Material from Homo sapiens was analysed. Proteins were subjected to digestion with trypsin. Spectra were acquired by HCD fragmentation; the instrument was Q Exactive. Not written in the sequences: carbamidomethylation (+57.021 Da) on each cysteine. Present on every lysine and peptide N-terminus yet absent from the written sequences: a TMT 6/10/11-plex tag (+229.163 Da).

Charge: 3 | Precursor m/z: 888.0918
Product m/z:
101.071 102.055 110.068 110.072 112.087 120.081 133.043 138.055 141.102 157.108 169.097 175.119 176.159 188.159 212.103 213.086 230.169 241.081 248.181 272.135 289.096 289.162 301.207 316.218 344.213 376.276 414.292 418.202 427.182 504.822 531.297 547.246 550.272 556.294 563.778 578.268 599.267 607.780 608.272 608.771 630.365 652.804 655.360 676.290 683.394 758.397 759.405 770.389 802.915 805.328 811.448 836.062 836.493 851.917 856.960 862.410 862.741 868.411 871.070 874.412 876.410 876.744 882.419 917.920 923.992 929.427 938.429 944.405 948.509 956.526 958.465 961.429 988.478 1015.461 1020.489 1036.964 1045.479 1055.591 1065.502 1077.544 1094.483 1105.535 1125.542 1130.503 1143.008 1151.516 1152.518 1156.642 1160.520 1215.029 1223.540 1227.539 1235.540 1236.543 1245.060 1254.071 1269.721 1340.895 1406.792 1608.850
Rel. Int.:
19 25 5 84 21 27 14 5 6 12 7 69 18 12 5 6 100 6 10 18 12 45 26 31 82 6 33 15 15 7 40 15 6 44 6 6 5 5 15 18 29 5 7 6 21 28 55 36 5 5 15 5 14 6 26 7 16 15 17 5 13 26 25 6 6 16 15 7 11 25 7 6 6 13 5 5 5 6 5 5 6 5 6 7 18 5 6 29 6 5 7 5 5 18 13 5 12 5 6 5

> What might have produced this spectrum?
NPDVDTSFLPDRDREEEENR
ID confidence: high

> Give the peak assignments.
175.119 [y(1) +R], 289.162 [y(2) +N], 418.202 [y(3) +E], 547.246 [y(4) +E], 676.290 [y(5) +E], 805.328 [y(6) +E], 961.429 [y(7) +R], 344.213 [b(1) +N], 556.294 [b(3) +PD], 655.360 [b(4) +V], 770.389 [b(5) +D], 958.465 [b(7) +TS], 1105.535 [b(8) +F], 157.108 [y(1)-18], 272.135 [y(2)-17], 944.405 [y(7)-17], 607.780 [y(9)-18(2+)], 608.272 [y(9)-17(2+)], 938.429 [y(15)-17(2+)], 1045.479 [y(17)-17(2+)], 1151.516 [y(19)-17(2+)], 316.218 [a(1)], 1077.544 [a(8)], 882.419 [parent-17(3+)], 427.182 [internal-PDVD], 102.055 [imm E], 112.087 [imm R-17], 120.081 [imm F], 230.169 [tag ion], 608.771 [y(9)-17(2+) 13C]

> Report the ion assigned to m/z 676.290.
m/z 676.290: y(5), the last 5 residues (EEENR), charge 1+.

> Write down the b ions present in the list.
b1, b3, b4, b5, b7 and b8.

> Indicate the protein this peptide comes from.
Protein FAM50A (FAM50A, Q14320), residues 159 to 178 (not unique: other genes encoding it, 1).

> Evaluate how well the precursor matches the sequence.
m/z calculated: 888.0896. Resulting error: +2.5 ppm.